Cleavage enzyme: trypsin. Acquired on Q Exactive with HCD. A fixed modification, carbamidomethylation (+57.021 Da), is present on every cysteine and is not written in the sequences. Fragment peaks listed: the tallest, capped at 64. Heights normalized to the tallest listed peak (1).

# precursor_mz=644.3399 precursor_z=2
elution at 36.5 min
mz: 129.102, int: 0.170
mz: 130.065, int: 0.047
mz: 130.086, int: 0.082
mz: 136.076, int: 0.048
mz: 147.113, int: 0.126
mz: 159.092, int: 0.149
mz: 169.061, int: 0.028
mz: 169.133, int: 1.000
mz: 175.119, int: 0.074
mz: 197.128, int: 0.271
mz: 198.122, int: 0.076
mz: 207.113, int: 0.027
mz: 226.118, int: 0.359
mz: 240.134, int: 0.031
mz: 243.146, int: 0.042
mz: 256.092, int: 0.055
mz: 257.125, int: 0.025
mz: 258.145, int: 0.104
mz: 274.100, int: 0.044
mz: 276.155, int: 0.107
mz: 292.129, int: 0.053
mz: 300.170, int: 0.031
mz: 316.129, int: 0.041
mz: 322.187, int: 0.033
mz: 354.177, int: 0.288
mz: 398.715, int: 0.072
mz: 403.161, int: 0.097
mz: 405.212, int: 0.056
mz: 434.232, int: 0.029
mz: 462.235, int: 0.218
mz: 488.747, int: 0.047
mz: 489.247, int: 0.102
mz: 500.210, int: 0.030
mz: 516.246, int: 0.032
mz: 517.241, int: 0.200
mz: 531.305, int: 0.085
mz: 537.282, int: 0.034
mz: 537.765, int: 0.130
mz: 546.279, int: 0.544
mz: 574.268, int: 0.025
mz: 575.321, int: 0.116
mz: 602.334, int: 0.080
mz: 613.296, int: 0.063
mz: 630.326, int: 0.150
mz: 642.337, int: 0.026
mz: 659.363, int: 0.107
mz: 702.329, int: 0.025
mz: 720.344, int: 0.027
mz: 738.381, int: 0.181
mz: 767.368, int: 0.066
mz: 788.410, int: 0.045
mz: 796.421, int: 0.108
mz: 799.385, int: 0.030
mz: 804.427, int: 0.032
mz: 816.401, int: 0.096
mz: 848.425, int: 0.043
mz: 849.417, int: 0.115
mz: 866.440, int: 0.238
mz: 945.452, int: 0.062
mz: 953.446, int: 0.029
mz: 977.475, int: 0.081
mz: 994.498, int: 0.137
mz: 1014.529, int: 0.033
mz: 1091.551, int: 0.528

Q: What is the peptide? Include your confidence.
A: {"PVPQQYLWEK": "99%"}

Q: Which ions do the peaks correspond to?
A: 129.102 is y1-H2O | 130.086 is y1-NH3 | 136.076 is Y immonium | 147.113 is y1 | 159.092 is W immonium | 169.133 is a2 | 197.128 is b2 | 198.122 is internal PQ-CO | 226.118 is internal PQ | 257.125 is internal QQ | 258.145 is y2-H2O | 276.155 is y2 | 292.129 is internal QY | 300.170 is internal LW | 316.129 is internal WE | 354.177 is internal PQQ | 405.212 is b4-NH3 | 462.235 is y3 | 488.747 is y7-H2O²⁺ | 517.241 is internal PQQY | 537.765 is y8-NH3²⁺ | 546.279 is y8²⁺ | 575.321 is y4 | 630.326 is internal PQQYL | 738.381 is y5 | 816.401 is internal PQQYLW | 848.425 is y6-H2O | 849.417 is y6-NH3 | 866.440 is y6 | 977.475 is y7-NH3 | 994.498 is y7 | 1091.551 is y8

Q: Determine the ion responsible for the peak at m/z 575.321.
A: The signal at m/z 575.321 is annotated y4: the last 4 residues (LWEK), charge 1+.

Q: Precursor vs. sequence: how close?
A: The deviation from the calculated m/z of 644.3402 is -0.5 ppm.

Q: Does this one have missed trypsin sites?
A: None were missed.